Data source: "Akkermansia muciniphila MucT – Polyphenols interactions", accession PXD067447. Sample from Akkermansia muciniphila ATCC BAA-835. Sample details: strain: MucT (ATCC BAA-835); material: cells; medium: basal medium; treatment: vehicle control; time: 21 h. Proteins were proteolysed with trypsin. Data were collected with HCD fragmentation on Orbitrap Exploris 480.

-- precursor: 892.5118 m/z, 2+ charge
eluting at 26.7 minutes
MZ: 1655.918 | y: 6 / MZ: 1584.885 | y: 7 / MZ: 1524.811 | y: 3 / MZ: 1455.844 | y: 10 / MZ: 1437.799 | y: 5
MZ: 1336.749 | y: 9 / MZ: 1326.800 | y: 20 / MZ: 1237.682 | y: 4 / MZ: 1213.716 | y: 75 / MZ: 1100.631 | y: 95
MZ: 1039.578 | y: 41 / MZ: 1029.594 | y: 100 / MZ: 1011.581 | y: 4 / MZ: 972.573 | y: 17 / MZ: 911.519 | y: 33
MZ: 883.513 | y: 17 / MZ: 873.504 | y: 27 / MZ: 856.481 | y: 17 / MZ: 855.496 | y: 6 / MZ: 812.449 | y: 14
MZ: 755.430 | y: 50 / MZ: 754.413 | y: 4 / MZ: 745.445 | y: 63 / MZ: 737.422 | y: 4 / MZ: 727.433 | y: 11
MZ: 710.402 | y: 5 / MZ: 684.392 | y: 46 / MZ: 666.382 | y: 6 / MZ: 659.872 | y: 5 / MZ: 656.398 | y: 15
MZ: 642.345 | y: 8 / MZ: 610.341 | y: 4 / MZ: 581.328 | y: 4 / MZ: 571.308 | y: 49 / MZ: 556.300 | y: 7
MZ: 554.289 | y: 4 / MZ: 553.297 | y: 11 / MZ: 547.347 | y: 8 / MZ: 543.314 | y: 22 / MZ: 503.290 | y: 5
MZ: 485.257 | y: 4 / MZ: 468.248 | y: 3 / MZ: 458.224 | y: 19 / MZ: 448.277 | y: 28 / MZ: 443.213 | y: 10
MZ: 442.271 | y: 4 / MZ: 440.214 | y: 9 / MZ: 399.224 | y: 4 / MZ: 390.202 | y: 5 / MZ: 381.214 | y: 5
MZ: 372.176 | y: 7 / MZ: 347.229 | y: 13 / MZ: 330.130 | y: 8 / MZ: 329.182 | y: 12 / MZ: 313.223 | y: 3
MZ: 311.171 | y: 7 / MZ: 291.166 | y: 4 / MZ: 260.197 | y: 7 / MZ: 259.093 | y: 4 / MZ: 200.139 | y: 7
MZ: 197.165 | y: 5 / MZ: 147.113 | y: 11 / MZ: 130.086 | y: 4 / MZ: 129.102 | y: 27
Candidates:
1. KAEEILAGVQPTVTSIK, probability 99%
Modifications: none; Formula: C79H138N20O26; Calculated mass: 1783.0091 Da; Mass error: -0.0 ppm; Share of listed intensity explained: 94%; Bond coverage: 15 of 16; Source protein: Cell division protein FtsA (Amuc_1101, B2UR42); Residues: 383-399; Neutral mass: 1783.009 Da
Peak labels: 1029.594 is y10, 1100.631 is y11, 1213.716 is y12, 745.445 is y7, 755.430 is b7, 571.308 is b5, 684.392 is b6, 1039.578 is b10, 911.519 is b9, 448.277 is y4, 873.504 is y8, 129.102 is y1-H2O, 543.314 is a5, 1326.800 is y13, 458.224 is b4, 883.513 is p-H2O²⁺, 856.481 is y8-NH3, 972.573 is y9, 656.398 is a6, 812.449 is b8, 347.229 is y3, 329.182 is b3, 147.113 is y1, 553.297 is b5-H2O, 727.433 is y7-H2O, 1455.844 is y14, 443.213 is int(AEEI), 440.214 is b4-H2O, 1336.749 is b13, 330.130 is int(AEE), 547.347 is y5, 200.139 is b2, 372.176 is int(EEI), 260.197 is y2, 1584.885 is y15, 311.171 is b3-H2O, 1655.918 is y16, 855.496 is y8-H2O, 666.382 is b6-H2O, 659.872 is b13-H2O²⁺, 710.402 is b14-H2O²⁺, 1437.799 is b14, 130.086 is y1-NH3, 259.093 is int(EE), 1237.682 is b12, 1011.581 is y10-H2O, 610.341 is b12-H2O²⁺, 485.257 is int(EEIL), 737.422 is b7-H2O, 399.224 is int(PTVT)